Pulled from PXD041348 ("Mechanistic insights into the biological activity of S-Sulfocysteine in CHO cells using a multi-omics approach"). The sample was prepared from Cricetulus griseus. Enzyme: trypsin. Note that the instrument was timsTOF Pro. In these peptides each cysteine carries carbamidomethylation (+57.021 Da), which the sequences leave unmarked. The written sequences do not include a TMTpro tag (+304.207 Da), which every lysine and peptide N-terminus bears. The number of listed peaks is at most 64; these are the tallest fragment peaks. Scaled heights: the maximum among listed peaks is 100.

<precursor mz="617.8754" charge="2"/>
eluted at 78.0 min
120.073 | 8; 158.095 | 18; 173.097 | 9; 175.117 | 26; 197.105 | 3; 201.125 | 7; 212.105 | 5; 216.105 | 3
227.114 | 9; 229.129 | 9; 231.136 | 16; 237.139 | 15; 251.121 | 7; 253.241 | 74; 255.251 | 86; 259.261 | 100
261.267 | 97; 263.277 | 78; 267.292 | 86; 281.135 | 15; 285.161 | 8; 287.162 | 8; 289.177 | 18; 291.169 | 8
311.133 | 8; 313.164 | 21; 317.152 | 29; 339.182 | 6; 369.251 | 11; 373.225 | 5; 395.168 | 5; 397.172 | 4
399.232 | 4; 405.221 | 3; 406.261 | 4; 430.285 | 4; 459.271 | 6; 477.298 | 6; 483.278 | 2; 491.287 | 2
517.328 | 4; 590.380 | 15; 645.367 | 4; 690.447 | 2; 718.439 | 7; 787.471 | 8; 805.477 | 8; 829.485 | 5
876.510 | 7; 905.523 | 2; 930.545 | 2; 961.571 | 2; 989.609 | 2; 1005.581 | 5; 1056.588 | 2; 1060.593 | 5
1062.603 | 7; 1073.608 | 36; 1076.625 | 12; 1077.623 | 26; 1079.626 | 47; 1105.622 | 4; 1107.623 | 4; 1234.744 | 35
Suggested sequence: TALQSALAR, 0.90
PTMs: only the fixed ones | Monoisotopic mass: 1233.7366 Da | Precursor error: -0.3 ppm | Explained intensity: 14% | Backbone bonds with an ion: 7 of 8 | Observed mass: 1233.736 Da | Stretches of unproven order: L7-A8
Fragment assignments: 158.095 (y1-NH3), 175.117 (y1), 229.129 (y2-NH3), 406.261 (b1), 477.298 (b2), 590.380 (b3), 645.367 (y6), 690.447 (a4), 718.439 (b4), 787.471 (b5-H2O), 805.477 (b5), 829.485 (y8), 876.510 (b6), 1234.744 (precursor)